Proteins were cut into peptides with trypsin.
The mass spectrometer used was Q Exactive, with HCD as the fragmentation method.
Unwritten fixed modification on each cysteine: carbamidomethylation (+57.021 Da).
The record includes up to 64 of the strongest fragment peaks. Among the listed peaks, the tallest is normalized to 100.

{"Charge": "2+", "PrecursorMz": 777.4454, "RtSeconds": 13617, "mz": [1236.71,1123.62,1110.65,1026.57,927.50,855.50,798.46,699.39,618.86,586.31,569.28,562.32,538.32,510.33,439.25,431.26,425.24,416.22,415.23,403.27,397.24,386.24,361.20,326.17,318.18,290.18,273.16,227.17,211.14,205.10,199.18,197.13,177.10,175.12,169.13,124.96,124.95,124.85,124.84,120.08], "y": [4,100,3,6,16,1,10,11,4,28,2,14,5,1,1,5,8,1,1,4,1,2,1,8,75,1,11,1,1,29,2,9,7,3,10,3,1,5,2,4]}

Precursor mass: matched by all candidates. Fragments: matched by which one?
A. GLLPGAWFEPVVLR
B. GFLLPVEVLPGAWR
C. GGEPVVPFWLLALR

(B)
Matching the b and y ions to the spectrum gives 1 for A, 15 for B and 1 for C.

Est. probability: 0.99
Annotation: {"120.08": "immonium F", "169.13": "int(PV-CO)", "175.12": "y1", "177.10": "a2", "197.13": "int(PV)", "199.18": "int(LL-CO)", "205.10": "b2", "211.14": "int(LP)", "227.17": "int(LL)", "290.18": "a3", "318.18": "b3", "326.17": "int(PVE)", "361.20": "y2", "403.27": "a4", "425.24": "int(PVEV)", "431.26": "b4", "439.25": "int(LPVE)", "538.32": "int(PVEVL)", "562.32": "y10²⁺", "569.28": "y5-NH3", "586.31": "y5", "618.86": "y11²⁺", "699.39": "y6", "798.46": "y7", "855.50": "b8", "927.50": "y8", "1026.57": "y9", "1123.62": "y10", "1236.71": "y11"}